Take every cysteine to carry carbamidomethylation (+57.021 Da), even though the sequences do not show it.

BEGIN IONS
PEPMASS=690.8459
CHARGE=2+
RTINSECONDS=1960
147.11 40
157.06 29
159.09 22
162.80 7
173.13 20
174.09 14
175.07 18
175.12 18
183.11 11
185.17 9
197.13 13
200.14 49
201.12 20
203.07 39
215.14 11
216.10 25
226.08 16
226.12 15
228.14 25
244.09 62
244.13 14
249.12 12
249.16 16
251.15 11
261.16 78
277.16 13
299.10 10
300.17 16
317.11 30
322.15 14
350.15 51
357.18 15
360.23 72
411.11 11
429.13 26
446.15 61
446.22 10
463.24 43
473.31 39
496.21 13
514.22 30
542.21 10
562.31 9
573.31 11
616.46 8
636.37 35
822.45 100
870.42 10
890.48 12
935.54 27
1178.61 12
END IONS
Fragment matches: 147.11 (y1); 159.09 (W immonium); 175.07 (a2); 203.07 (b2); 216.10 (int. NE-CO); 226.08 (int. NE-H2O); 244.09 (int. NE); 244.13 (y2-NH3); 249.16 (int. YI-CO); 261.16 (y2); 277.16 (int. YI); 299.10 (b3-H2O); 300.17 (int. IW); 317.11 (b3); 322.15 (int. WY-CO); 350.15 (int. WY); 357.18 (int. NEI); 360.23 (y3); 429.13 (b4-NH3); 446.15 (b4); 463.24 (int. IWY); 473.31 (y4); 542.21 (b5-NH3); 562.31 (int. WYIV); 636.37 (y5); 822.45 (y6); 935.54 (y7); 1178.61 (y9)
Peptide call: SDNEIWYIVNK
Certainty: 99%
Modifications: none; Explained intensity: 71%; Backbone bonds with an ion: 9 of 10

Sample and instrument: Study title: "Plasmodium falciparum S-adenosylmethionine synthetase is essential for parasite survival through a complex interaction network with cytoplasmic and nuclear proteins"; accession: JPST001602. Sample details: organism: Plasmodium falciparum; strain: NF54; extract: streptavidin pull-down of biotinylated proteins; method: nanoLC-MS/MS Orbitrap Exploris 480 DDA positive mode. Proteins were proteolysed with trypsin. Fragmentation by HCD.